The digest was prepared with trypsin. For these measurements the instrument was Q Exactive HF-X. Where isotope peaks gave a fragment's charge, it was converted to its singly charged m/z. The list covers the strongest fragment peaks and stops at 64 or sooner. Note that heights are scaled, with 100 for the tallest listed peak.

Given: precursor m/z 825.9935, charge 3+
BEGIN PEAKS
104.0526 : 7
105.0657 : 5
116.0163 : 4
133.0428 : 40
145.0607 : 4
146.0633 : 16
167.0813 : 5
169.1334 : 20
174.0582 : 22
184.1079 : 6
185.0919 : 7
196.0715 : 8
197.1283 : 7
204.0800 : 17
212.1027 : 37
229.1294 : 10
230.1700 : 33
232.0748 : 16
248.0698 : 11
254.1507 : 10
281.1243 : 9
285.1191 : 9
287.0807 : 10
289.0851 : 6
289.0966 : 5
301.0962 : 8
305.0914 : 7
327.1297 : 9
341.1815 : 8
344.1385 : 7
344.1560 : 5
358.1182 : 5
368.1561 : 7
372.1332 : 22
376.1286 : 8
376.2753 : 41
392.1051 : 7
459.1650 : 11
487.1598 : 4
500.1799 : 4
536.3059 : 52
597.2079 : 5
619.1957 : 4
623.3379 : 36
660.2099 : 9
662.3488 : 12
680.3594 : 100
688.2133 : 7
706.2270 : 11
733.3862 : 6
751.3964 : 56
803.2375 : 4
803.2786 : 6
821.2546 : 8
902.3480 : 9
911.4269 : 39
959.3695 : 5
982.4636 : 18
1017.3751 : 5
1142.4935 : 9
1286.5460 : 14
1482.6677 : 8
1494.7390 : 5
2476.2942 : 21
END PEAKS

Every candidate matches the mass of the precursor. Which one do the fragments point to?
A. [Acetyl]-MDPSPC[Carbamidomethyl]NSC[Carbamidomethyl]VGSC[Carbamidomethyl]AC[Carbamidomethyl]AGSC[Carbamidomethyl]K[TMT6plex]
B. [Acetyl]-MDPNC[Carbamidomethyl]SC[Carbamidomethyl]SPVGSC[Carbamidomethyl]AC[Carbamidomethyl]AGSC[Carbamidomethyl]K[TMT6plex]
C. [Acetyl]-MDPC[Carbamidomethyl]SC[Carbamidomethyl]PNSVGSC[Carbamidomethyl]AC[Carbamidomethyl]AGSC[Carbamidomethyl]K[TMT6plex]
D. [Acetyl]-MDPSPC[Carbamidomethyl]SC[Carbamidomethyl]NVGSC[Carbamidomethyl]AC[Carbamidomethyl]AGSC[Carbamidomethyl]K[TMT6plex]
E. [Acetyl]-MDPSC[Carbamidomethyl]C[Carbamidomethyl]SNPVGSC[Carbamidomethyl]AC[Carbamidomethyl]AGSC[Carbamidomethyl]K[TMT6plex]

Choice B, [Acetyl]-MDPNC[Carbamidomethyl]SC[Carbamidomethyl]SPVGSC[Carbamidomethyl]AC[Carbamidomethyl]AGSC[Carbamidomethyl]K[TMT6plex]. Count of matched b and y ions: 11 for A, 14 for B, 11 for C, 11 for D and 12 for E.

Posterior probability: 99%
Annotated peaks: {"M immonium": 104.0526, "C(cam) immonium": 133.0428, "GS internal": 145.0607, "a1": 146.0633, "SP-H2O internal": 167.0813, "PV-CO internal": 169.1334, "b1": 174.0582, "PN-CO internal": 184.1079, "SP internal": 185.0919, "PV internal": 197.1283, "C[Carbamidomethyl]A-CO internal": 204.0800, "PN internal": 212.1027, "intact tag": 230.1700, "C[Carbamidomethyl]A internal": 232.0748, "C[Carbamidomethyl]S internal": 248.0698, "PVG internal": 254.1507, "GSC[Carbamidomethyl]-H2O internal": 287.0807, "b2": 289.0851, "C[Carbamidomethyl]AG internal": 289.0966, "GSC[Carbamidomethyl] internal": 305.0914, "DPN internal": 327.1297, "SPVG internal": 341.1815, "PNC[Carbamidomethyl] internal": 372.1332, "GSC[Carbamidomethyl]A internal": 376.1286, "y1": 376.2753, "C[Carbamidomethyl]AC[Carbamidomethyl] internal": 392.1051, "PNC[Carbamidomethyl]S internal": 459.1650, "DPNC[Carbamidomethyl] internal": 487.1598, "b4": 500.1799, "y2": 536.3059, "PNC[Carbamidomethyl]SC[Carbamidomethyl] internal": 619.1957, "y3": 623.3379, "b5": 660.2099, "y4-H2O": 662.3488, "y4": 680.3594, "PNC[Carbamidomethyl]SC[Carbamidomethyl]S internal": 706.2270, "y5-H2O": 733.3862, "y5": 751.3964, "y6": 911.4269, "y7": 982.4636, "y8": 1142.4935, "y10": 1286.5460, "y12": 1482.6677}